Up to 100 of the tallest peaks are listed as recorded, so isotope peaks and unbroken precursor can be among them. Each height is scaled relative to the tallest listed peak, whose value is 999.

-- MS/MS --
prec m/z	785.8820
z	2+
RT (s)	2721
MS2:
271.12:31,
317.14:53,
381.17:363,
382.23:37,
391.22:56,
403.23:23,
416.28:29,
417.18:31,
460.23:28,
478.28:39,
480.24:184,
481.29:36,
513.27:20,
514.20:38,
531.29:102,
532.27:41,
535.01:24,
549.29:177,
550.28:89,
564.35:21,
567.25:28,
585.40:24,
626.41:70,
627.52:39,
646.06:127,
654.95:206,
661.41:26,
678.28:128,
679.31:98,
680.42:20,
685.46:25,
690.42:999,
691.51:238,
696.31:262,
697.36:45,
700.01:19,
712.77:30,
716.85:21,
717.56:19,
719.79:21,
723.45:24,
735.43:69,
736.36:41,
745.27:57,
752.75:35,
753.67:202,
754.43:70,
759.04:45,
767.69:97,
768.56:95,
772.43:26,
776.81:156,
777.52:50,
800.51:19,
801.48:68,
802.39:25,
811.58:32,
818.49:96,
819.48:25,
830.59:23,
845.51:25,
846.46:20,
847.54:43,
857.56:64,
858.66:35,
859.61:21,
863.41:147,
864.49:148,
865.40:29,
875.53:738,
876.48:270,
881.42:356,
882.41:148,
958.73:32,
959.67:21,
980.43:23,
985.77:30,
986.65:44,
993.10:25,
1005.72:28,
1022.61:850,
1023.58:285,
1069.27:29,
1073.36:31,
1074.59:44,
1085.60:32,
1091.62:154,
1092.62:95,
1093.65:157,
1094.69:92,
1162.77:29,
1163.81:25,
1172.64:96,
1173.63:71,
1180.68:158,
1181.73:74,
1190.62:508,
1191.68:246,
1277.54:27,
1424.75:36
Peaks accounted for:
* 381.17 = y3
* 382.23 = y3 isotope
* 391.22 = b3
* 460.23 = b4-H2O
* 478.28 = b4
* 480.24 = y4
* 481.29 = y4 isotope
* 531.29 = b5-H2O
* 549.29 = b5
* 646.06 = y12-H2O^2
* 654.95 = y12^2
* 678.28 = b6-H2O
* 690.42 = y6
* 691.51 = y6 isotope
* 696.31 = b6
* 697.36 = b6 isotope
* 735.43 = b7-H2O
* 776.81 = precursor-H2O^2
* 800.51 = y7-H2O
* 801.48 = y7-NH3
* 802.39 = y7-NH3 isotope
* 818.49 = y7
* 819.48 = y7 isotope
* 857.56 = y8-H2O
* 858.66 = y8-H2O isotope
* 863.41 = b8-H2O
* 864.49 = b8-NH3
* 865.40 = b8-NH3 isotope
* 875.53 = y8
* 876.48 = y8 isotope
* 881.42 = b8
* 882.41 = b8 isotope
* 1022.61 = y9
* 1023.58 = y9 isotope
* 1074.59 = b10-NH3
* 1091.62 = b10
* 1092.62 = b10 isotope
* 1093.65 = y10
* 1094.69 = y10 isotope
* 1172.64 = b11-H2O
* 1180.68 = y11
* 1181.73 = y11 isotope
* 1190.62 = b11
* 1191.68 = b11 isotope
* 1424.75 = b13
Peptide candidates:
#1 FDQSAFGQPIVSM(+15.99)K, secure, 99%
Modified residues: oxidation on M13; Elemental formula: C70H107N17O22S; Monoisotopic mass: 1569.7497 Da; Precursor mass error: -0.2 ppm; Cleavages seen: 10 of 13; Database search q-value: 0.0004; Residues the ladder does not order: F1-D2, P9-I10, S12-M13

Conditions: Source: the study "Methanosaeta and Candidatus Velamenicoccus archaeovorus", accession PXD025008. Experimental condition: run type: fraction series; organism: Methanosaeta and Candidatus Velamenicoccus archaeovorus (enrichment culture); material: cells; medium: methanogenic medium with limonene as carbon source; fraction: gel slice 01. Proteins were cut into peptides with trypsin. Recorded with CID fragmentation (instrument: LTQ Orbitrap Velos). The fragment scans are low resolution (about ±0.5 m/z).